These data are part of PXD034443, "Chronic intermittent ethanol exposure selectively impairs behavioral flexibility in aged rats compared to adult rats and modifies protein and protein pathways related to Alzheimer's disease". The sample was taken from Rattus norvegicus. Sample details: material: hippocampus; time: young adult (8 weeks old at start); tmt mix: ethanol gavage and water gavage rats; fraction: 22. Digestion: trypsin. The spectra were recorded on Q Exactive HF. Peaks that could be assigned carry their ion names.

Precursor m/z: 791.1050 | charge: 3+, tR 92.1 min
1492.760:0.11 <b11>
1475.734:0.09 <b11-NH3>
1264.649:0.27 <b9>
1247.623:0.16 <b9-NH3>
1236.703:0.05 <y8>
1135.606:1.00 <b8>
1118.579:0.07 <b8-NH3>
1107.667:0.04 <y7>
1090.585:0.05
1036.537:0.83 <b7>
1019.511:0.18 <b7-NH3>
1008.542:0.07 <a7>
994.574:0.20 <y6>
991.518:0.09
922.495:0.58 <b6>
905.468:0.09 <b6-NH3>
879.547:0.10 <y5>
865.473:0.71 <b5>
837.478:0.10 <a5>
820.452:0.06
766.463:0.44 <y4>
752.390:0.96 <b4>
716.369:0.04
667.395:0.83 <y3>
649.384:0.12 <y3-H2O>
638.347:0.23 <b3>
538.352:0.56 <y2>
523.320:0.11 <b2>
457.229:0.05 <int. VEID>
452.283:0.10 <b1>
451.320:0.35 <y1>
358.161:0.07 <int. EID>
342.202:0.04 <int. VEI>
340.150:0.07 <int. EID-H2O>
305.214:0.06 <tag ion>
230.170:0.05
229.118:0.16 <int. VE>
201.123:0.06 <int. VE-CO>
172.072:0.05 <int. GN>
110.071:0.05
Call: (tmtpro)-FADNLGNVEIDLVESK(tmtpro)
Probability: 99%
Alternative assignments: n/a
Cleavages seen: 15 of 15 | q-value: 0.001 | Source protein: Contactin associated protein 2 (Cntnap2, A0A8I6GH02) | Precursor neutral mass: 2370.293 Da | Cleavage: one end was not made by the enzyme